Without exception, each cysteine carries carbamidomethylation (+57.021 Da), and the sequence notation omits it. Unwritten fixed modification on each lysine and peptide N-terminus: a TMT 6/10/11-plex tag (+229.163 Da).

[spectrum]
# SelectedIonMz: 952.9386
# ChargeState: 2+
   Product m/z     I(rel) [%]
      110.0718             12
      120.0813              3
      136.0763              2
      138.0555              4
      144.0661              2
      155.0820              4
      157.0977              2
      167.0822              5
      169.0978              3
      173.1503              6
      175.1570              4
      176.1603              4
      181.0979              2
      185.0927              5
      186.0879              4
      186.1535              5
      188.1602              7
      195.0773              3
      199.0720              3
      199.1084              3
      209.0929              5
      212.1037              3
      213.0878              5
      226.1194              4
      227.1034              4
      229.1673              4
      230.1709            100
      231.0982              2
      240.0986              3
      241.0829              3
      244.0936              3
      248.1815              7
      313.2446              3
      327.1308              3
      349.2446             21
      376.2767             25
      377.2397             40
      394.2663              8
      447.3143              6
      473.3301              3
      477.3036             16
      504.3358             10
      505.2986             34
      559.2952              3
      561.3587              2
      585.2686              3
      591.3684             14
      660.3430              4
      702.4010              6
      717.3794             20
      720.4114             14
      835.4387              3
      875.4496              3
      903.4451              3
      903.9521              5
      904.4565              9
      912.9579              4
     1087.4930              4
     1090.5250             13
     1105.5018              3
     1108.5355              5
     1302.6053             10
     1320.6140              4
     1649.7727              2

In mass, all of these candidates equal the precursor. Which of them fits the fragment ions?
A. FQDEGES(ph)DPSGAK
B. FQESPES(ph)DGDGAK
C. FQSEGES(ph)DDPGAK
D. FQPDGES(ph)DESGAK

D, that is, FQPDGES(ph)DESGAK. Number of matched b and y ions: 6 for A, 6 for B, 5 for C and 10 for D.

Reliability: 99%
Ion assignments:
y1 376.28
y2 447.31
y3 504.34
y4 591.37
y5 720.41
y6 835.44
b1 377.24
b2 505.30
b4 717.38
b6 903.45
y5-H2O 702.40
y7-H3PO4 904.46
y9-H3PO4 1090.53
y11-H3PO4 1302.61
b8-H3PO4 1087.49
a1 349.24
a2 477.30
a6 875.45
precursor-H3PO4^2+ 903.95
int PD-CO 185.09
int PD 213.09
int QP 226.12
imm(F) 120.08
cleaved tag 230.17